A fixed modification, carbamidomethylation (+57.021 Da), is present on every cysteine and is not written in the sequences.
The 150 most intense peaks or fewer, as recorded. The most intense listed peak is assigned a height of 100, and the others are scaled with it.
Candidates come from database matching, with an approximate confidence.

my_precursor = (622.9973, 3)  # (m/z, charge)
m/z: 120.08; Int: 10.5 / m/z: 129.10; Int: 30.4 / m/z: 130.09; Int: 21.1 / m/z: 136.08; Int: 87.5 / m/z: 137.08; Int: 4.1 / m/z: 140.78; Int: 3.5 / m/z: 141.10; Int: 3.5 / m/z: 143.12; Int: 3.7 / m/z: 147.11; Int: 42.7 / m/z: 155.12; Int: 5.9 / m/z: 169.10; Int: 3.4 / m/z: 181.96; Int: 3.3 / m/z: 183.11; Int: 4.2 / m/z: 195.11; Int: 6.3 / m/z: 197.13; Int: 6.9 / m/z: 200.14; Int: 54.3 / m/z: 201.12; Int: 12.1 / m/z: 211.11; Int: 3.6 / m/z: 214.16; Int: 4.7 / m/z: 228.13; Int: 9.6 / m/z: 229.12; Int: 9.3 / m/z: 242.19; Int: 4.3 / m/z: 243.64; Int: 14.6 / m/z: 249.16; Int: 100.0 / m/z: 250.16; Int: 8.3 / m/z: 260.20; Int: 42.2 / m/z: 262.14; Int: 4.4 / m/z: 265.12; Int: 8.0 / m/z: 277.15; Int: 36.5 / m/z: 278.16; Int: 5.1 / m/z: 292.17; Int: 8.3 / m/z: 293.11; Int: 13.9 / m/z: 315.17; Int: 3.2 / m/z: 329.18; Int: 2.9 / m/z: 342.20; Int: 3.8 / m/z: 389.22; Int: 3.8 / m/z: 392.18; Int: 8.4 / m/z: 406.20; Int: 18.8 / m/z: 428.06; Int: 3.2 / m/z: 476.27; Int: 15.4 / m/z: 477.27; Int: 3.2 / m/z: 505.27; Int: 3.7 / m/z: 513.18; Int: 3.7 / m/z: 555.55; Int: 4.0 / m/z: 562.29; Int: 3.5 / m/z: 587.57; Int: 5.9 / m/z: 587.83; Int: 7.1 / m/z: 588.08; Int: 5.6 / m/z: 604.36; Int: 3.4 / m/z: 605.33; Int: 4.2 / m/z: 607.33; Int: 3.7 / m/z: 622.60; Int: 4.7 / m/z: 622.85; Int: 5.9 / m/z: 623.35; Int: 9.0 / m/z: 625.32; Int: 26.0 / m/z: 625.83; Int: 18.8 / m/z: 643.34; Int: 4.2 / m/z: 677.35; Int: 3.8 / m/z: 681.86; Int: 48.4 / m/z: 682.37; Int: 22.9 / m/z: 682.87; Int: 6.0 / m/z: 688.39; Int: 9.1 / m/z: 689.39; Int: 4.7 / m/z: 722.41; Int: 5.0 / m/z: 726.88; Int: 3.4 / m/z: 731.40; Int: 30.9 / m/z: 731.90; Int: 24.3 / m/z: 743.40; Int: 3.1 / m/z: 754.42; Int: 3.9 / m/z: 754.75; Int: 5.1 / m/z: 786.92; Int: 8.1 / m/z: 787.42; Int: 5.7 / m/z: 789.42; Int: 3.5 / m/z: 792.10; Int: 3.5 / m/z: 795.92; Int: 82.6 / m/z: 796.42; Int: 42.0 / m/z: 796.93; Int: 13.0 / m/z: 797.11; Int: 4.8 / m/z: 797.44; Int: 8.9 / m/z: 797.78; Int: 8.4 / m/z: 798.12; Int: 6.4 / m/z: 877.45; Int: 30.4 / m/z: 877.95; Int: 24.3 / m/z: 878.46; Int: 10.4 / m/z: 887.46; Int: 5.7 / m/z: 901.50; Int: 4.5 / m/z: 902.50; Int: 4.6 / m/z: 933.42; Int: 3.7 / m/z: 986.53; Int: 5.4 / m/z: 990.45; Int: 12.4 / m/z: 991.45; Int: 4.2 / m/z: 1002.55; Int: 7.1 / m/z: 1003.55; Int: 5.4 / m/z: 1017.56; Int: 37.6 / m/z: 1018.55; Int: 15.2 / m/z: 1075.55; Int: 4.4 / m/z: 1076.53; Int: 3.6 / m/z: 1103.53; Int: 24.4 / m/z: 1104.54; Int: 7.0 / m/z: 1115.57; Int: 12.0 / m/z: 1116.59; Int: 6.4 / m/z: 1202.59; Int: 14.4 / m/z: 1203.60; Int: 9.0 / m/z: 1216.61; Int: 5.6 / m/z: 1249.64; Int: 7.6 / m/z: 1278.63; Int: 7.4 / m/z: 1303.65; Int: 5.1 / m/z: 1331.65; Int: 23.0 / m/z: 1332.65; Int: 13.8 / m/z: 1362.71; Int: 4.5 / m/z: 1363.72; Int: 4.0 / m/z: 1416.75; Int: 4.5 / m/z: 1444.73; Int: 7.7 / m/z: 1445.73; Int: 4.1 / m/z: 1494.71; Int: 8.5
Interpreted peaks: y1 = 147.11 | y2 = 260.20 | y4 = 476.27 | y12 = 1249.64 | y12++ = 625.32 | y13++ = 681.86 | y14++ = 731.40 | y15++ = 795.92 | y16++ = 877.45 | b2 = 277.15 | b3 = 406.20 | b4 = 505.27 | y1-H2O = 129.10 | y1-NH3 = 130.09 | y2-H2O = 242.19 | y10-H2O = 1075.55 | y10-NH3 = 1076.53 | y15-H2O++ = 786.92 | a2 = 249.16 | a4 = 477.27 | internal-VT-H2O = 183.11 | internal-VT = 201.12 | internal-EV-H2O = 211.11 | internal-EV = 229.12 | internal-YE-CO = 265.12 | internal-YE = 293.11 | internal-EVL = 342.20 | internal-YEV = 392.18 | immonium Y = 136.08 | immonium Y iso1 = 137.08 | a2 iso1 = 250.16 | b2 iso1 = 278.16 | y12++ iso1 = 625.83 | y13++ iso1 = 682.37 | y13++ iso2 = 682.87 | y14++ iso1 = 731.90 | y15-H2O++ iso1 = 787.42 | y15++ iso1 = 796.42 | y15++ iso2 = 796.93 | y16++ iso1 = 877.95 | y16++ iso2 = 878.46
Best candidate: LYEVLGVTRSASDSEIK
Confidence: 0.99
Alternative assignments: n/a
Precursor error: -1.8 ppm
Share of listed intensity explained: 61%
Backbone bonds with an ion: 8 of 16
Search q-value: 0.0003
Precursor neutral mass: 1865.970 Da
Residues whose order the peaks leave open: G6-D13, S14-E15

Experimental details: Sample from Trichoplusia ni. Experimental condition: strain: High Five cells; material: purified recombinant human UBR4/KCMF1/CALM1 complex with copurified insect proteins; extract: HisTrap affinity and size-exclusion purification. Digestion enzyme: trypsin. Setup: Orbitrap Exploris 480, HCD.